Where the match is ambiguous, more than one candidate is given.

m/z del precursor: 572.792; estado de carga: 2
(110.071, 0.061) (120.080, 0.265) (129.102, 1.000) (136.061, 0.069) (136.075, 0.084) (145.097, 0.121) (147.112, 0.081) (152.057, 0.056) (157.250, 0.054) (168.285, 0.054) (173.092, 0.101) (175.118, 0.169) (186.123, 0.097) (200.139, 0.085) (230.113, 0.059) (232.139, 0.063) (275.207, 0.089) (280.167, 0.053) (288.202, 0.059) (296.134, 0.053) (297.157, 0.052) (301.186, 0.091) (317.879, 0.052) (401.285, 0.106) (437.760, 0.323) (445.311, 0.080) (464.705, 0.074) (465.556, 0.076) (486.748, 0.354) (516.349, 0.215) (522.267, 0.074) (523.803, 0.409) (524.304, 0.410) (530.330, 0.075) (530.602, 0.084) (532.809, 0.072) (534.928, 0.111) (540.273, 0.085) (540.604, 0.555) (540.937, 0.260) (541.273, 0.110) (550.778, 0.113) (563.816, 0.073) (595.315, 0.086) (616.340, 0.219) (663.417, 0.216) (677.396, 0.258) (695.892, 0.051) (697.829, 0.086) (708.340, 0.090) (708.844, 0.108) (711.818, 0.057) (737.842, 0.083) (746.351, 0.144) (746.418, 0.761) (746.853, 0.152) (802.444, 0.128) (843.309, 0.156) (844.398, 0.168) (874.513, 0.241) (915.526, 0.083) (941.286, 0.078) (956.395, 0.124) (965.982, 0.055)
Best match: TAKS[Phospho]FELLR
Probability: 99%
Could also be: none close
PTMs: phosphorylation on S4 | Formula: C48H82N13O17P | Explained intensity: 40%
Peak identities:
y1 175.118
y2 288.202
y3 401.285
y4 530.330
y5 677.396
y6 844.398
y7^2 486.748
y8^2 522.267
b2 173.092
b3 301.186
y6-98 746.418
y7-98 874.513
y7-98^2 437.760
a2 145.097
prec-98^2 523.803
immonium F 120.080
prec-98^2 M+1 524.304

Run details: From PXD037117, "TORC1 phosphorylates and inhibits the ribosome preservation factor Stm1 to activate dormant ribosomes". Species in the dataset: Saccharomyces cerevisiae and Homo sapiens. MS/MS acquired on Orbitrap Fusion Lumos.